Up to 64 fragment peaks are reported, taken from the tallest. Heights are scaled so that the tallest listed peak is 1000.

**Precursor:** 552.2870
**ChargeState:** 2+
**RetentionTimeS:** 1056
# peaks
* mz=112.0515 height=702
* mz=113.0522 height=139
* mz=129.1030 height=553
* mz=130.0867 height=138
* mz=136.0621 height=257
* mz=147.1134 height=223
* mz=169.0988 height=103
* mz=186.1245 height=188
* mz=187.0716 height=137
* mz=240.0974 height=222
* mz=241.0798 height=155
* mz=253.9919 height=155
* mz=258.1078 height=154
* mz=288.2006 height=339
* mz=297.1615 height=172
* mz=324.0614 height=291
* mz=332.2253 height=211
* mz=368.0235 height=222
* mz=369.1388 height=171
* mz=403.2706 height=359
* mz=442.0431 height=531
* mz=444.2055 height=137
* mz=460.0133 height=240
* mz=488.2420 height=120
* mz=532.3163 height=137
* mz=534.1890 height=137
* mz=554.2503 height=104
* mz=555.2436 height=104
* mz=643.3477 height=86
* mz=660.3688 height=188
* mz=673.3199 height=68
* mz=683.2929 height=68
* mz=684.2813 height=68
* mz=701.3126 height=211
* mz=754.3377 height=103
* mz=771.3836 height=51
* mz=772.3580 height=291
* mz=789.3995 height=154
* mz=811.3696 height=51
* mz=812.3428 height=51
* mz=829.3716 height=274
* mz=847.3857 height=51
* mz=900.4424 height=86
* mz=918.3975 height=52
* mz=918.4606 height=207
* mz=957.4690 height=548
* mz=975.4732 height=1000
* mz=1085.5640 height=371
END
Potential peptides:
* KGEEQEAGKK 99%
Intensity explained: 63% | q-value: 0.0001 | Neutral mass: 1102.559 Da
What each peak is:
975.47,y9
129.10,y1-H2O
957.47,b9
403.27,y4
772.36,b7
829.37,b8
147.11,y1
240.10,int. EQ-H2O
332.23,y3
701.31,b6
918.46,y8
186.12,b2
660.37,y6
297.16,b3-H2O
258.11,int. EQ
789.40,y7
130.09,y1-NH3
187.07,int. GE
444.21,b4
532.32,y5
488.24,y9++
555.24,b5-NH3
554.25,b5-H2O
169.10,b2-NH3
754.34,b7-H2O
643.35,y6-NH3
900.44,y8-H2O
673.32,a6
683.29,b6-H2O
684.28,b6-NH3
811.37,b8-H2O
812.34,b8-NH3

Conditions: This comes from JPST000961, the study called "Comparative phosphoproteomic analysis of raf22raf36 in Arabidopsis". Sample organism: Arabidopsis thaliana. The protease here was trypsin. Measurements were performed with TripleTOF 5600 as the instrument.